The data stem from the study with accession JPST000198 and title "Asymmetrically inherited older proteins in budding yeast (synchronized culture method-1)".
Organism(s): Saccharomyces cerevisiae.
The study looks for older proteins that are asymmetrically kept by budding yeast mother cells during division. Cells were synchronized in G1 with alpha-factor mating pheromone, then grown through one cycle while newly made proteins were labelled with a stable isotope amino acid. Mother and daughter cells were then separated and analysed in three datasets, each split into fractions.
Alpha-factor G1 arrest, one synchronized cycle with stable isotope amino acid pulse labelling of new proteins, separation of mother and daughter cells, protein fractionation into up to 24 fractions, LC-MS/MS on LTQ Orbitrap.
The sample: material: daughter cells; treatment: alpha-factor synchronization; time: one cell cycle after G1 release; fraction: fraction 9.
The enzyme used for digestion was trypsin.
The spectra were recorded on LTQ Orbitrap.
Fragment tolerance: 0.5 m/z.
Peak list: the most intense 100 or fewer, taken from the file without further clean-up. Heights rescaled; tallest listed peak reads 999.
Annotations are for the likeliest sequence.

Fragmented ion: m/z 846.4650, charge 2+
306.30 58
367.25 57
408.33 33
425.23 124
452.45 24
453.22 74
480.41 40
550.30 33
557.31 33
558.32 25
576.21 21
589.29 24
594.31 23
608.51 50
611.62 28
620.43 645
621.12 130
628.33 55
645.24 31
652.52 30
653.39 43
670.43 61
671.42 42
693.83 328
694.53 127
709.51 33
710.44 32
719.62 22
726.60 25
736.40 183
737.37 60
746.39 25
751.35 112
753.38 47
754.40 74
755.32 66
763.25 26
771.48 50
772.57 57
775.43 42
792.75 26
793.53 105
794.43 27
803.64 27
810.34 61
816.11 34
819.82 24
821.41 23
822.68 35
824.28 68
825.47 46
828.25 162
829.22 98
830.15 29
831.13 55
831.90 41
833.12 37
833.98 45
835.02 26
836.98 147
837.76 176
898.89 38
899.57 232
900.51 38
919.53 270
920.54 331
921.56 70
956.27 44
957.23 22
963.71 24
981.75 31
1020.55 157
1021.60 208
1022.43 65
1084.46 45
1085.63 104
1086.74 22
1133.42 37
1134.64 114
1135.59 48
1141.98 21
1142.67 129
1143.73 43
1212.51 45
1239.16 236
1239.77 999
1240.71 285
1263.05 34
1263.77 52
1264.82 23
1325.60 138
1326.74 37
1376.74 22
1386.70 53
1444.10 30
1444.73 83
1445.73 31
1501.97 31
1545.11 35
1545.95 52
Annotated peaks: no ion series assigned
Proposed peptide: unidentified